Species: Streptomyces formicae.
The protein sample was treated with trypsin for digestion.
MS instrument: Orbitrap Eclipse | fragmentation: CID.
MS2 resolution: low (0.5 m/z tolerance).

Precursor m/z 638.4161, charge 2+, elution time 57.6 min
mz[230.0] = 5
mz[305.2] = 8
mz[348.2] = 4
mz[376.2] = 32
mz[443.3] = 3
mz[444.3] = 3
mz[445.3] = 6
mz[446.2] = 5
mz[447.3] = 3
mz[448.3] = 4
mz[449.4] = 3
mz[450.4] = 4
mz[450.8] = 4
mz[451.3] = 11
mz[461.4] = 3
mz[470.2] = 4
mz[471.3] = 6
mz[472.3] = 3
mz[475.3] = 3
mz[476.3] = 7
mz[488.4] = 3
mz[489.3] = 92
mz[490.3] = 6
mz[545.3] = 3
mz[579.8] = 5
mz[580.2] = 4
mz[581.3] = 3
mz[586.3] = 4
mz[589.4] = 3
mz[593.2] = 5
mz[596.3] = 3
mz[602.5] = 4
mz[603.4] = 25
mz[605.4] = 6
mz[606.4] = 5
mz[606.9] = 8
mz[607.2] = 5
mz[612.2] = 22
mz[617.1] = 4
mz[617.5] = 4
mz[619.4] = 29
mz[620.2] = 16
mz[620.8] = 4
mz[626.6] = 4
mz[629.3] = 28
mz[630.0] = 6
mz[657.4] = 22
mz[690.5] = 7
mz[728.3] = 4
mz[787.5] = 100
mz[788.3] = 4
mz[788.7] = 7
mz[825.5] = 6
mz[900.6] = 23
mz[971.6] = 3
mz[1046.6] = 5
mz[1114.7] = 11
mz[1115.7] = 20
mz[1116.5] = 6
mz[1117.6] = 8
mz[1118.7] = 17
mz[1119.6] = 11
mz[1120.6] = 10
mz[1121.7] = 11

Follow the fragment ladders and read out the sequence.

With a charge of 2+, the precursor at m/z 638.4161 amounts to 1274.818 Da as a neutral molecule.

Reading the y ions from the C-terminus, with water plus a proton (19.018) as the start:
y1 451.3: +432.3 = K(+304.21)
y3 619.4: +168.1 = possibly A + P
y4 690.5: +71.1 = A
y5 787.5: +97.0 = P
y6 900.6: +113.1 = L/I
From the last y ion to the whole peptide (MH+): 375.2 = A with the terminal +304.21

b ladder (N-terminus first), start = proton (1.007):
b1 376.2: +375.2 = A with the terminal +304.21
b2 489.3: +113.1 = L/I
b3 586.3: +97.0 = P
b4 657.4: +71.1 = A
b6 825.5: +168.1 = possibly A + P
From the last b ion to the whole peptide (MH+, less water): 432.3 = K(+304.21)

Result: (tmtpro)-ALPA[168.1]K(tmtpro), incomplete where a mass is shown. I and L are not distinguished.

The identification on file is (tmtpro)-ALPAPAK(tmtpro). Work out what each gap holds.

The gap of 168.1 is PA, calculated 168.090.
The peptide's calculated mass is 1274.821 Da.

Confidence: 0.95
Annotated peaks: 451.3 y1; 619.4 y3; 690.5 y4; 787.5 y5; 900.6 y6; 450.8 y6++; 376.2 b1; 489.3 b2; 586.3 b3; 657.4 b4; 825.5 b6; 471.3 b2-H2O; 348.2 a1; 461.4 a2; 629.3 precursor-H2O++; 490.3 b2 13C; 788.3 y5 13C